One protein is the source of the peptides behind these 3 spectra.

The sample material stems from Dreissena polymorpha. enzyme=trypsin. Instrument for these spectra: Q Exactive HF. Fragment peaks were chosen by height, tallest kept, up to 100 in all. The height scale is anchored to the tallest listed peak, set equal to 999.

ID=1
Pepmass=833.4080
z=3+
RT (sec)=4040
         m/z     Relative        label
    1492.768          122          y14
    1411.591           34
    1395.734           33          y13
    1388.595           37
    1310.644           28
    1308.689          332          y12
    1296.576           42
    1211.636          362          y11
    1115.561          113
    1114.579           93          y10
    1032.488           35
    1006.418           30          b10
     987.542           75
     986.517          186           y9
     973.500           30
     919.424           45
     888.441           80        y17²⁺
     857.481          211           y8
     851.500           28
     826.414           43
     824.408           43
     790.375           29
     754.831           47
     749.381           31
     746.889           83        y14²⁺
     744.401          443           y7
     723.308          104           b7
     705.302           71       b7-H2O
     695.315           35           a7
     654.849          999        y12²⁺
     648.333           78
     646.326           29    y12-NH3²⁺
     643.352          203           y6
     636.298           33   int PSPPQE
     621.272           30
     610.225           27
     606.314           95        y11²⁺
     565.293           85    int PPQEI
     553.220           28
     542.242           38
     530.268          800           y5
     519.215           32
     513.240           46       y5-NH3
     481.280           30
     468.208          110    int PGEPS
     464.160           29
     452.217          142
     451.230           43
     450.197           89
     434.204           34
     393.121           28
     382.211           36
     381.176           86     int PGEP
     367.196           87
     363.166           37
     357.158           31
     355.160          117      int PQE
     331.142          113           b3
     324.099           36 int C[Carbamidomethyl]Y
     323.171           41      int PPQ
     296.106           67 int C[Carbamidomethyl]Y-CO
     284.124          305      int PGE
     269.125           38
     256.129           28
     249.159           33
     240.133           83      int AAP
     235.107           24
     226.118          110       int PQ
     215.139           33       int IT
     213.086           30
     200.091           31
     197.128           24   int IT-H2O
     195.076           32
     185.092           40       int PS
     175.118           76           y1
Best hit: GLC[Carbamidomethyl]YSAAPGEPSPPQEITLPSNGR
Conf.: high

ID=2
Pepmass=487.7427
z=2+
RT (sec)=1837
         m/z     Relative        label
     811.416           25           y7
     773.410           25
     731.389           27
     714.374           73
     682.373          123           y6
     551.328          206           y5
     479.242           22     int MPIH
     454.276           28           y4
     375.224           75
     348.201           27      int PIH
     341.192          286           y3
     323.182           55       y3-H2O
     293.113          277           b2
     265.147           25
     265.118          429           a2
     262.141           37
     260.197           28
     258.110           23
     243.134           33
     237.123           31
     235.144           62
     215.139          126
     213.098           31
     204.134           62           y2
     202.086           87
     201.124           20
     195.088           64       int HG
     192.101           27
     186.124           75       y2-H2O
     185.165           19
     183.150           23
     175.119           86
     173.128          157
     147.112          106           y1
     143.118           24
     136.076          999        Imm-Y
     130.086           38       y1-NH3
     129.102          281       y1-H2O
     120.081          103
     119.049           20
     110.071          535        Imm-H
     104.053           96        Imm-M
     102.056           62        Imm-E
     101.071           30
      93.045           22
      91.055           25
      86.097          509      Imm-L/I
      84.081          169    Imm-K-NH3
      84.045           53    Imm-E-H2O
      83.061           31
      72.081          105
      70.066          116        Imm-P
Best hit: YEMPIHGK
Conf.: high

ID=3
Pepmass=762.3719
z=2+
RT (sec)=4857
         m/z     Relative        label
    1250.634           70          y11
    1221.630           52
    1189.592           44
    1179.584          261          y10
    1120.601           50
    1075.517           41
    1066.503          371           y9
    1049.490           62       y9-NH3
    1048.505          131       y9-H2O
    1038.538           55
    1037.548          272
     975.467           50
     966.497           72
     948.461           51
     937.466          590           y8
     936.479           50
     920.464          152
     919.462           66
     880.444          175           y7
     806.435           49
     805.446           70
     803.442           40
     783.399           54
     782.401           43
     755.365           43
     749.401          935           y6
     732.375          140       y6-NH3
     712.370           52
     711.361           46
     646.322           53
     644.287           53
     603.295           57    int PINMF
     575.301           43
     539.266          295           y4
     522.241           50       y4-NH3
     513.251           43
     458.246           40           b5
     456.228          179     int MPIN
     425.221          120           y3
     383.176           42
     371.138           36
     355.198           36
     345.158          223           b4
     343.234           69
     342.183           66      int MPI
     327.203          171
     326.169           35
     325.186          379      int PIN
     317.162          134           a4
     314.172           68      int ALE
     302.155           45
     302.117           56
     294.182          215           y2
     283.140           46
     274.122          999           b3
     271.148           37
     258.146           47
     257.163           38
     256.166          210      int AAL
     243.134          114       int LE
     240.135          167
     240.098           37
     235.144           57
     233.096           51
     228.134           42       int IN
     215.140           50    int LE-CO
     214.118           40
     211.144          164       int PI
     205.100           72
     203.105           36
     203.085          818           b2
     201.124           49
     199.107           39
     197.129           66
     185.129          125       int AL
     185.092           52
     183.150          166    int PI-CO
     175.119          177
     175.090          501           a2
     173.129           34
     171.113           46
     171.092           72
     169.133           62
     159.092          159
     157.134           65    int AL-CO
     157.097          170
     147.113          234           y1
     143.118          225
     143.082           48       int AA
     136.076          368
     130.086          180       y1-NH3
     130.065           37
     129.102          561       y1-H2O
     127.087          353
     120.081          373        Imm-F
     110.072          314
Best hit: AMAALEGMPINMFK
Conf.: high

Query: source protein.
NTR domain-containing protein (DPMN_128611, A0A9D4JWL6).

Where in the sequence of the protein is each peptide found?
GLCYSAAPGEPSPPQEITLPSNGR (351-374), AMAALEGMPINMFK (665-678), YEMPIHGK (970-977).

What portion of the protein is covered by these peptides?
That is 46 of 1228 residues, so 4%.